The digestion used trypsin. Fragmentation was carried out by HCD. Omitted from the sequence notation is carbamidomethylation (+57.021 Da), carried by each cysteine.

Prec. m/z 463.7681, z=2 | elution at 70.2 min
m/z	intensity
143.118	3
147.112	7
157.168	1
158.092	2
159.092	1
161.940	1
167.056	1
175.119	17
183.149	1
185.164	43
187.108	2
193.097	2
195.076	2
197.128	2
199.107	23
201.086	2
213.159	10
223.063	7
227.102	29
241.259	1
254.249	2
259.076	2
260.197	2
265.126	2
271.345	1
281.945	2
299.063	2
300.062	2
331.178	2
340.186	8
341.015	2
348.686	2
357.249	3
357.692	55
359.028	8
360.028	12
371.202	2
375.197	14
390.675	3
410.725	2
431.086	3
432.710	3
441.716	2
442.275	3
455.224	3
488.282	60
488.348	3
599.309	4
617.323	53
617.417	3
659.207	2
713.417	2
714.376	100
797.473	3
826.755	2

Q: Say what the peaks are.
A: 158.092 [y1-NH3] | 175.119 [y1] | 185.164 [a2] | 199.107 [internal-PE-CO] | 201.086 [internal-AE] | 213.159 [b2] | 227.102 [internal-PE] | 340.186 [internal-LPE] | 348.686 [y6-H2O++] | 357.692 [y6++] | 375.197 [y3] | 488.282 [y4] | 599.309 [y5-H2O] | 617.323 [y5] | 714.376 [y6]

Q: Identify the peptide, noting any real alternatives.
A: VLPEIAER
Confidence: 99%

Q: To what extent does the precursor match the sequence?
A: Expected m/z 463.7689; deviation -1.8 ppm.

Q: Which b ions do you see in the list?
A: b2.

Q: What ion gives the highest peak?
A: What appears at m/z 714.376 is y6, namely the last 6 residues (PEIAER), charge 1+.

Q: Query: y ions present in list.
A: y1, y3, y4, y5 and y6.